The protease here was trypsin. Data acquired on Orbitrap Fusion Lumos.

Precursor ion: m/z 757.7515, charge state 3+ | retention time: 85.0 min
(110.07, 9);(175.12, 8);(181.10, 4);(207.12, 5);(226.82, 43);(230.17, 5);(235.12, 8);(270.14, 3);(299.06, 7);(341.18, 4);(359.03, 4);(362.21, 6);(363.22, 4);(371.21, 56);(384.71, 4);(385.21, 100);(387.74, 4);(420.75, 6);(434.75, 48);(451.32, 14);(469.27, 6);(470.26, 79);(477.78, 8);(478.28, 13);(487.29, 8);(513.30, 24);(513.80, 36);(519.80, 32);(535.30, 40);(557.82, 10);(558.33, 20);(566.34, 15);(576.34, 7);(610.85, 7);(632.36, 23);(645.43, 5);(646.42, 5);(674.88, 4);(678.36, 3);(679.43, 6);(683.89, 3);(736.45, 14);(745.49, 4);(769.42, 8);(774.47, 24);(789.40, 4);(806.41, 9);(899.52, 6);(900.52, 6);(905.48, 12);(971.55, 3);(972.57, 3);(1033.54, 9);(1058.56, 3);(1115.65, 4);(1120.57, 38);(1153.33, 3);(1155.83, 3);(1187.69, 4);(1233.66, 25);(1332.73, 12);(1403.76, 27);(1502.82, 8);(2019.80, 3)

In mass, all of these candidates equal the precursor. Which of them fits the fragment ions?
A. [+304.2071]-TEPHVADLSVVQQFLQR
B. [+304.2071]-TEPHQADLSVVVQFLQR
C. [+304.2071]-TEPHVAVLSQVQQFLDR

Candidate C. b and y ion matches: 10 for A, 6 for B and 19 for C.

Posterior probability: 99%
Assignments: imm H 110.07; y_1 175.12; int. PH-CO 207.12; int. PH 235.12; b_4++ 385.21; b_5++ 434.75; b_6++ 470.26; b_7++ 519.80; b_2 535.30; b_8++ 576.34; b_9-H2O++ 610.85; b_3 632.36; b_10-H2O++ 674.88; y_5 678.36; b_10++ 683.89; b_4 769.42; y_6 806.41; y_7 905.48; y_8 1033.54; y_9 1120.57; y_10 1233.66; y_11 1332.73; y_12 1403.76; y_13 1502.82